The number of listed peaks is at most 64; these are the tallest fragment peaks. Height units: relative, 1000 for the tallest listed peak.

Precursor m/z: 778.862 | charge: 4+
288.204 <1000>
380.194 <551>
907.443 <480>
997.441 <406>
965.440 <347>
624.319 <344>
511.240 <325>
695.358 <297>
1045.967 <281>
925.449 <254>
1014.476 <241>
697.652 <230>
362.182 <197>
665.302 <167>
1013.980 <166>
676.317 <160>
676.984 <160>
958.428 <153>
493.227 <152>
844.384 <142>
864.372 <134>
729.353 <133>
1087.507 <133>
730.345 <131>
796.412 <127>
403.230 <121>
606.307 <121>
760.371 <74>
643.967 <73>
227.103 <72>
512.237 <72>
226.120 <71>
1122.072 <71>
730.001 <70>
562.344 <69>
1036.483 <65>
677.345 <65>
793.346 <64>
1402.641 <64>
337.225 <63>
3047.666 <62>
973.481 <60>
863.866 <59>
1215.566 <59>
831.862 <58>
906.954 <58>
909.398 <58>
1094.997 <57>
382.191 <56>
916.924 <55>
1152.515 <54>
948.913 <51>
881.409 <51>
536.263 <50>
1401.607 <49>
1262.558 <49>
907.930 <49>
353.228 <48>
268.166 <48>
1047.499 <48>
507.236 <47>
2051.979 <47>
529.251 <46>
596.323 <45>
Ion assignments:
| m/z | ion |
|---|---|
| 288.204 | y2 |
| 403.230 | y3 |
| 665.302 | y5 |
| 793.346 | y6 |
| 1036.483 | y8 |
| 863.866 | y13²⁺ |
| 948.913 | y15²⁺ |
| 997.441 | y16²⁺ |
| 1045.967 | y17²⁺ |
| 697.652 | y17³⁺ |
| 730.001 | y18³⁺ |
| 380.194 | b3 |
| 511.240 | b4 |
| 624.319 | b5 |
| 695.358 | b6 |
| 796.412 | b7 |
| 925.449 | b8 |
| 729.353 | y6-CH4SO |
| 844.384 | y7-CH4SO |
| 1087.507 | y9-CH4SO |
| 831.862 | y13-CH4SO²⁺ |
| 916.924 | y15-CH4SO²⁺ |
| 965.440 | y16-CH4SO²⁺ |
| 362.182 | b3-H2O |
| 493.227 | b4-H2O |
| 606.307 | b5-H2O |
| 677.345 | b6-H2O |
| 907.443 | b8-H2O |
| 1215.566 | b21-H2O²⁺ |
| 596.323 | a5 |
| 227.103 | int. EP |
| 268.166 | int. PGI |
| 382.191 | int. LHM |
Peptide: ELHMLATEPPPGITC(cam)WQDKDQM(ox)DDLR [0.99]
Modifications: carbamidomethylation on C15 and oxidation on M22; Chemical formula: C132H206N36O45S3; Monoisotopic mass: 3111.4100 Da; Backbone bonds with an ion: 15 of 25; Observed mass: 3111.419 Da

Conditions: The sample material stems from Homo sapiens. The proteins underwent trypsin digestion. The peptide ions were fragmented by HCD.